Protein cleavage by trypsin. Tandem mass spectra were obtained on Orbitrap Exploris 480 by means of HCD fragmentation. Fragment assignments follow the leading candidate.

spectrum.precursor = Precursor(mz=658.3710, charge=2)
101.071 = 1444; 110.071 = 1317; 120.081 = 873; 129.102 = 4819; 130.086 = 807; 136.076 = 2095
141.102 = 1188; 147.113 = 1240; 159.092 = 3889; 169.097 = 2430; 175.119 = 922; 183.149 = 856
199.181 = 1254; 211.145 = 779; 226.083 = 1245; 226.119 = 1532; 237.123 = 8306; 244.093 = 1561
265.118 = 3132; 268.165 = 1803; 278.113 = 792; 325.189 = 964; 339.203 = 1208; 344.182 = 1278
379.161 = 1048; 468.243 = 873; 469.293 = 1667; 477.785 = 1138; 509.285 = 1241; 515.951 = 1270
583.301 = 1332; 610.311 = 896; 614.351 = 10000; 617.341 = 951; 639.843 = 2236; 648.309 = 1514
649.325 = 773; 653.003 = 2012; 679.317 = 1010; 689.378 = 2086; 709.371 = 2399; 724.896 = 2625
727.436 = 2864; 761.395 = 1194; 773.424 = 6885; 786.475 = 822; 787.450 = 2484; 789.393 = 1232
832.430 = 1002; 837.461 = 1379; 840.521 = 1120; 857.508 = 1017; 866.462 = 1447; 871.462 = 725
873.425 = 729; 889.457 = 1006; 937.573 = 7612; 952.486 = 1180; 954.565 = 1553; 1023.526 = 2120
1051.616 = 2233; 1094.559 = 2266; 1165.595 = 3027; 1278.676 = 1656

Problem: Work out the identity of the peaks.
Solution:
147.113: y1
614.351: y5
727.436: y6
840.521: y7
937.573: y8
469.293: y8^2
1051.616: y9
265.118: b2
379.161: b3
129.102: y1-18
130.086: y1-17
237.123: a2
325.189: int(NPL)
339.203: int(LPQ)
468.243: int(PQIE)
101.071: immonium Q
136.076: immonium Y

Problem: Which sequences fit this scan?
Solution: TYNPLLPQIEK (probable, 90%)
Probably co-isolated: DVRNYLAGKLTDKTTPAEALQVVK (4+), giving b5 648.309, b6 761.395, y7 786.475, b7 832.430, y8 857.508, b8 889.457, y9 954.565